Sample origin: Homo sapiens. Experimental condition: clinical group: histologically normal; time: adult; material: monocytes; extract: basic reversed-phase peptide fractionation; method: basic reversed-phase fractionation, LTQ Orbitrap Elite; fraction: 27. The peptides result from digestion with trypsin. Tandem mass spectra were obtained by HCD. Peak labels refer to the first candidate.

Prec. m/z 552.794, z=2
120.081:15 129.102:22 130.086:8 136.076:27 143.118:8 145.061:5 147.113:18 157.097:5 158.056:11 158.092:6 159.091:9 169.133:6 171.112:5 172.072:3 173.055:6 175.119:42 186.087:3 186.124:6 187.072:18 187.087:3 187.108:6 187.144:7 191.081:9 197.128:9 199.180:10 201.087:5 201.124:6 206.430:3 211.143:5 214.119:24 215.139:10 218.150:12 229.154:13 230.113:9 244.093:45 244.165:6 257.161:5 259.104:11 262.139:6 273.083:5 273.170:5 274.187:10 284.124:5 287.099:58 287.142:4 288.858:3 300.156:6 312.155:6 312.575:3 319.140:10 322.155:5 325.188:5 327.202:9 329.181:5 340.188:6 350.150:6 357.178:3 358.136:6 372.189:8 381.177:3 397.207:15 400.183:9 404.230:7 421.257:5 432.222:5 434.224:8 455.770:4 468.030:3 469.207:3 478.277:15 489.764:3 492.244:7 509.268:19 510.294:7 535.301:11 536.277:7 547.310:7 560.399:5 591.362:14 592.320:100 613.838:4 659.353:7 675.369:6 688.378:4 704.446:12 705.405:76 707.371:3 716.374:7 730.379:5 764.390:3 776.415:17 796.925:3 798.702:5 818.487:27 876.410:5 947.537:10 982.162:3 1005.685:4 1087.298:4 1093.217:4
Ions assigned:
175.12 → y1 +R
274.19 → y2 +V
421.26 → y3 +F
535.30 → y4 +N
592.32 → y5 +G
705.41 → y6 +I
818.49 → y7 +L
947.54 → y8 +E
158.06 → b2 +[Carbamyl]-GG
287.10 → b3 +E
400.18 → b4 +L
158.09 → y1-NH3
257.16 → y2-NH3
404.23 → y3-NH3
688.38 → y6-NH3
259.10 → a3
372.19 → a4
300.16 → GEL internal
319.14 → GNF internal
432.22 → IGNF internal
120.08 → immonium F
First choice: [Carbamyl]-GGELIGNFVR, confident, 99%
Explained intensity: 41%
Backbone bonds with an ion: 8 of 9
Taxon: Homo sapiens
Residues the ladder does not order: G1-G2